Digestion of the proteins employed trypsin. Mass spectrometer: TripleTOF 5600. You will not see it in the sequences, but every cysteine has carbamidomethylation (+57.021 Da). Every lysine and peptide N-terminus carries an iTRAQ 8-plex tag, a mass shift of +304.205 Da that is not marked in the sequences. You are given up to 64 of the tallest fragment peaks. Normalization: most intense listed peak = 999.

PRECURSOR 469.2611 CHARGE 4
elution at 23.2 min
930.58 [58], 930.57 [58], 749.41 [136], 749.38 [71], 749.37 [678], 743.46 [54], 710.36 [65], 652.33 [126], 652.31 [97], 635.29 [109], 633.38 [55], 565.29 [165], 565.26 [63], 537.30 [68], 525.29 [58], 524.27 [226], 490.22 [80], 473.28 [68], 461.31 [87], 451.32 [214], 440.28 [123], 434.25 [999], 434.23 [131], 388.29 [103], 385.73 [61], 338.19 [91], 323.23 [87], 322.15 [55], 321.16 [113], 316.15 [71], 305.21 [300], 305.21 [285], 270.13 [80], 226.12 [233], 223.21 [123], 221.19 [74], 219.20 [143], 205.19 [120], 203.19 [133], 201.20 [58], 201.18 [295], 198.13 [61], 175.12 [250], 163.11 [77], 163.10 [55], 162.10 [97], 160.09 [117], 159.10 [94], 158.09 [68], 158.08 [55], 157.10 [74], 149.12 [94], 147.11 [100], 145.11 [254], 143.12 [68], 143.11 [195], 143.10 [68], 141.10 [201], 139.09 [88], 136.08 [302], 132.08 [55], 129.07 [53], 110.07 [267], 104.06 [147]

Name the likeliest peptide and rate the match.
EMQKPQWYR
Conf.: 0.90

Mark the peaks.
{"175.12": "y1", "338.19": "y2", "524.27": "y3", "652.33": "y4", "749.37": "y5", "434.25": "b1", "565.29": "b2", "158.09": "y1-NH3", "321.16": "y2-NH3", "635.29": "y4-NH3", "537.30": "a2", "104.06": "imm. M", "136.08": "imm. Y", "305.21": "whole tag"}

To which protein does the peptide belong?
Serine/threonine-protein kinase mTOR (MTOR, A0ABI8AKT5), residues 227 to 235.

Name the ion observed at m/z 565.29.
The peak at m/z 565.29 is b2: the first 2 residues (EM), charge 1+.

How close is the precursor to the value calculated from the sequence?
The m/z calculates to 469.2605, so the error is +1.2 ppm.